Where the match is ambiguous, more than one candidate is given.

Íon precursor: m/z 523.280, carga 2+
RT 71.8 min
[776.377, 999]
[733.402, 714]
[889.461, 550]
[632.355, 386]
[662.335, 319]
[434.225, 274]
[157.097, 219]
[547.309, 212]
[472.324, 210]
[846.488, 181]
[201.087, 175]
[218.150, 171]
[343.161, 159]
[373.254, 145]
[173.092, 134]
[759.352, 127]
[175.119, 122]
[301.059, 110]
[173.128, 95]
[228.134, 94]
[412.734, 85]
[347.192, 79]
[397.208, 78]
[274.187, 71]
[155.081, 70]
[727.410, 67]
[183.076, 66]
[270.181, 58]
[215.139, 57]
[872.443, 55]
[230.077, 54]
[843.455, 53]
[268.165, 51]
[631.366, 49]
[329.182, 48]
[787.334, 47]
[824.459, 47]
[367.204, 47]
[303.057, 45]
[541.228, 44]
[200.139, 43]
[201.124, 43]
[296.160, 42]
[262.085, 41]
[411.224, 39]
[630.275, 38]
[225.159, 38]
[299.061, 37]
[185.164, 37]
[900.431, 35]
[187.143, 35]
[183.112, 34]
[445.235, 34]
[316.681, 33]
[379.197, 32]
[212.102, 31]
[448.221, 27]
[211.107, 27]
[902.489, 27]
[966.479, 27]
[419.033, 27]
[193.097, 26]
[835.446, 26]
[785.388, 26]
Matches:
  GVINDLSEAK: firm
Modifications: none; Molecular formula: C44H76N12O17; Share of listed intensity explained: 53%; Bond coverage: 7 of 9; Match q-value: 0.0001; From protein: Cell division protein FtsA (ftsA, O66808); Residues: 43-52; Species: Aquifex aeolicus; Order not fixed by the main ion series: G1-V2, A9-K10
Peak identities: 218.150 y2+, 347.192 y3+, 434.225 y4+, 547.309 y5+, 662.335 y6+, 776.377 y7+, 889.461 y8+, 445.235 y8++, 157.097 b2+, 270.181 b3+, 200.139 y2-H2O+, 201.124 y2-NH3+, 329.182 y3-H2O+, 759.352 y7-NH3+, 872.443 y8-NH3+, 173.092 int EA-CO, 183.076 int EA-H2O, 201.087 int EA, 228.134 int IN, 230.077 int ND, 343.161 int IND

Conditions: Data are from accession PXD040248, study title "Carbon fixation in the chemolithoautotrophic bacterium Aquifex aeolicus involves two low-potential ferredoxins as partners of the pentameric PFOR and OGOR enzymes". Species: Aquifex aeolicus. The sample: strain: VF5; material: cells; medium: SME mineral medium with thiosulfate under H2/CO2; time: late exponential phase; extract: total protein extract (5% SDS), S-Trap digestion. The digesting enzyme was trypsin. Precursors were fragmented using HCD; instrument: Q Exactive.